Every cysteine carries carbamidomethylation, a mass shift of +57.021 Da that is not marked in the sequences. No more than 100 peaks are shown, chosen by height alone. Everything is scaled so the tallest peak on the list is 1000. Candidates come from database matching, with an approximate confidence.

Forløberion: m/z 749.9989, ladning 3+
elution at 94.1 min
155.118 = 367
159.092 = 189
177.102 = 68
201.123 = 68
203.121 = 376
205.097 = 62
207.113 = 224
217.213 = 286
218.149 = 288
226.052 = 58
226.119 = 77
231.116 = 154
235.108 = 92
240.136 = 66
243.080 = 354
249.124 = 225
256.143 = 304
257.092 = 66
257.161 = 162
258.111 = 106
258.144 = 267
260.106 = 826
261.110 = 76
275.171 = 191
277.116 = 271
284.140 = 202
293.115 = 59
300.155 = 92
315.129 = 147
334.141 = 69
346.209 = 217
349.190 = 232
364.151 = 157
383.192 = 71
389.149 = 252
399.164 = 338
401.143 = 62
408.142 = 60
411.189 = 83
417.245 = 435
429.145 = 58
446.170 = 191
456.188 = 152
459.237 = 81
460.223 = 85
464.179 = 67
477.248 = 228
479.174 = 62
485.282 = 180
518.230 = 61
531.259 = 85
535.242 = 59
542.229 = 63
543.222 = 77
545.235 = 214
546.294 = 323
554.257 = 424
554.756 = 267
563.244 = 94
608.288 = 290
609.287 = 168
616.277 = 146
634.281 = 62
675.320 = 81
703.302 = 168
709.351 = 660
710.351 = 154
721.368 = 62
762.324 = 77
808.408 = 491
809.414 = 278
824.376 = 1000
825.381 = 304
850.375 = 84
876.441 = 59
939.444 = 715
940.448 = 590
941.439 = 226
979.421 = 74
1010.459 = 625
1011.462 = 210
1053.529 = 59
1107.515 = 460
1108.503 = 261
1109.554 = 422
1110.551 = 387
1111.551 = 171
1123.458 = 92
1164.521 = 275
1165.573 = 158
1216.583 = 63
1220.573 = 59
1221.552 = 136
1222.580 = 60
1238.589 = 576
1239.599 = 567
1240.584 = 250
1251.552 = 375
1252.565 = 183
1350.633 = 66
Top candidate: FGDGSVASFESGPWDYEAAQK (99%)
Chemical formula: C101H138N24O35; Theoretical neutral mass: 2246.9756 Da; Precursor mass error: -0.3 ppm; Share of listed intensity explained: 41%; Backbone bonds with an ion: 14 of 20; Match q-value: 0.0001; Species: Streptococcus mutans
Matched peaks: [(159.092, "Imm-W"), (177.102, "a2"), (205.097, "b2"), (257.161, "y2-H2O"), (258.144, "y2-NH3"), (275.171, "y2"), (346.209, "y3"), (364.151, "internal SFE"), (399.164, "internal PWD"), (408.142, "internal DYE"), (417.245, "y4"), (446.170, "b5-H2O"), (456.188, "internal GPWD"), (464.179, "b5"), (479.174, "internal DYEA"), (545.235, "b6-H2O"), (546.294, "y5"), (554.257, "y9 2+"), (554.756, "y9 2+ isotope"), (563.244, "b6"), (616.277, "b7-H2O"), (634.281, "b7"), (703.302, "b8-H2O"), (709.351, "y6"), (710.351, "y6 isotope"), (824.376, "y7"), (825.381, "y7 isotope"), (850.375, "b9-H2O"), (979.421, "b10-H2O"), (1010.459, "y8"), (1011.462, "y8 isotope"), (1107.515, "y9"), (1123.458, "b12-H2O"), (1164.521, "y10"), (1251.552, "y11"), (1252.565, "y11 isotope")]

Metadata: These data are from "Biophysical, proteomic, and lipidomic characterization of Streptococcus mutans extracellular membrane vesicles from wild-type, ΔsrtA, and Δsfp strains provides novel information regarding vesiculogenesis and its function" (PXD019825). Organism: Streptococcus mutans serotype C. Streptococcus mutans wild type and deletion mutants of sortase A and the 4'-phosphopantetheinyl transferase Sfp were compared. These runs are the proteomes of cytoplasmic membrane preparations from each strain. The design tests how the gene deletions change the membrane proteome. Bligh and Dyer protein extraction, trypsin/Lys-C digestion, nanoLC on C18 with a 260 min gradient, Q Exactive HF Orbitrap, label-free, data-dependent acquisition. Proteolysis was carried out with trypsin. Tandem mass spectra were obtained on Q Exactive HF.